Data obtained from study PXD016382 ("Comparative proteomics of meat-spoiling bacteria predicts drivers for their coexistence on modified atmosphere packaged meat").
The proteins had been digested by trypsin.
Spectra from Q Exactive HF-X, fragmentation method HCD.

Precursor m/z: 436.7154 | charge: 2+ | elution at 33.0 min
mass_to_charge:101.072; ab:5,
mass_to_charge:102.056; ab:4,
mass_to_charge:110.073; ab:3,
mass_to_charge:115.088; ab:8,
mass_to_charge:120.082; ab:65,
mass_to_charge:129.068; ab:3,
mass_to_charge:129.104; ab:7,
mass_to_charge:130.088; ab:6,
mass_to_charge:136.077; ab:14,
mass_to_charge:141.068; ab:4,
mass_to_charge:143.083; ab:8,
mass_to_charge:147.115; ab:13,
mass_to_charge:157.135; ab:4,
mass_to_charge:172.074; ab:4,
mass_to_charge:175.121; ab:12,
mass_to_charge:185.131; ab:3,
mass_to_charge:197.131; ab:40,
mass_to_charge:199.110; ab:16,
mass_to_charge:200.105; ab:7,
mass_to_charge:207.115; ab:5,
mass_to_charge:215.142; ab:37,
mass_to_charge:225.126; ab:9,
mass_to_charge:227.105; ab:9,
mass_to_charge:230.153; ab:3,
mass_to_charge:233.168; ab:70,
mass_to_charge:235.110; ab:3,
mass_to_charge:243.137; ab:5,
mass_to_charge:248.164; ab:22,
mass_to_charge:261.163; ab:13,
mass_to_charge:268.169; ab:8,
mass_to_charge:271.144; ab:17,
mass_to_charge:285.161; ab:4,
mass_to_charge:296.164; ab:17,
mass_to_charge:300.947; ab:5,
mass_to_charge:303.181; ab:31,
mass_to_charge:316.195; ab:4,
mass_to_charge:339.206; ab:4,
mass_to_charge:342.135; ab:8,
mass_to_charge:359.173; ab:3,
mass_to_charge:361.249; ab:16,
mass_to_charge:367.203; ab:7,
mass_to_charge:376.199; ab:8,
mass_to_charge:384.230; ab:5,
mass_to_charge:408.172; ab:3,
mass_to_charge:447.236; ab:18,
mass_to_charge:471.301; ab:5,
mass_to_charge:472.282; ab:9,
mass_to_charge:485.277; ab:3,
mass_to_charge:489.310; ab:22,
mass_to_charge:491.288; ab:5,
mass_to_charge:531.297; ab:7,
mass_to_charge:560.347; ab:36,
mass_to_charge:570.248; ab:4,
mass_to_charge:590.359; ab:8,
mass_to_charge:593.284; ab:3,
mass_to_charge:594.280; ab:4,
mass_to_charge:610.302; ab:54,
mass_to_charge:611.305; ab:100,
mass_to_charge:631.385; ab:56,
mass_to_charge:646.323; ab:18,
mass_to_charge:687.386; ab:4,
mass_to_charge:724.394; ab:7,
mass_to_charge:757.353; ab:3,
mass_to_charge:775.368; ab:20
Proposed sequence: PEDIDQR [toss-up]
Fragment annotation:
m/z 101.07: imm Q
m/z 102.06: imm E
m/z 175.12: y1
m/z 199.11: a2
m/z 227.11: b2
m/z 303.18: y2
m/z 342.14: b3
m/z 531.30: y4
m/z 570.25: b5
m/z 646.32: y5
m/z 757.35: y6-18
m/z 775.37: y6